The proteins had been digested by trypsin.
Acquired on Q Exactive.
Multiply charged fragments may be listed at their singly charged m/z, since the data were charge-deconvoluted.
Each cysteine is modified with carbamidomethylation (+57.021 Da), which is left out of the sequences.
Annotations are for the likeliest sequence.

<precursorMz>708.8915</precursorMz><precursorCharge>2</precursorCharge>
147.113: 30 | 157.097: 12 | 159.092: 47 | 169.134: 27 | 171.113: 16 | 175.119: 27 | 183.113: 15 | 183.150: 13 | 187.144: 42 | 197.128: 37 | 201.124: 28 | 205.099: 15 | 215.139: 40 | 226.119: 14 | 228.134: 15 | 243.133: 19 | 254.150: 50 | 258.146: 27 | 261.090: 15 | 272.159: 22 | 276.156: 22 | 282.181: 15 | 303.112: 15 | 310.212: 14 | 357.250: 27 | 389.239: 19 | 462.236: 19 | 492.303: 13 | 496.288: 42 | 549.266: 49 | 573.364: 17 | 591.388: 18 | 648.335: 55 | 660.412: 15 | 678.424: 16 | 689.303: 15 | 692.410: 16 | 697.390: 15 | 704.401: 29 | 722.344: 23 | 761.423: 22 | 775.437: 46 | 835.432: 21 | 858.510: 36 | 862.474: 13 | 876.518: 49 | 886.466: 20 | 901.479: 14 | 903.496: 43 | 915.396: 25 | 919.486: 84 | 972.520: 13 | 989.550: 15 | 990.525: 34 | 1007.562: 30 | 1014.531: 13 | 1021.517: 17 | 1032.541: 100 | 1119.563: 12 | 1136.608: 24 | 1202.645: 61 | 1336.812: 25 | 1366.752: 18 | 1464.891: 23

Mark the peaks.
147.113 is y1, 187.144 is a2, 197.128 is b2-H2O, 215.139 is b2, 254.150 is b3-H2O, 258.146 is y2-H2O, 272.159 is b3, 276.156 is y2, 389.239 is y3, 573.364 is y5, 704.401 is y6, 775.437 is y7, 886.466 is y8-NH3, 903.496 is y8, 1014.531 is y9-H2O, 1032.541 is y9, 1202.645 is y11

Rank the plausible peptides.
LTGIEQAMALLEK
Chance of being right: 0.99

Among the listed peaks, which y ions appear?
y1, y2, y3, y5, y6, y7, y8, y9 and y11.

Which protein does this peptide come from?
Uncharacterized protein (NEMVEDRAFT_v1g142847, A7T294), residues 215 to 227.

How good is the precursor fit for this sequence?
The mass error is -0.7 ppm, as the calculated m/z is 708.8920.

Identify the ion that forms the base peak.
Ion: y9. m/z: 1032.541. Corresponds to the last 9 residues (EQAMALLEK), charge 1+.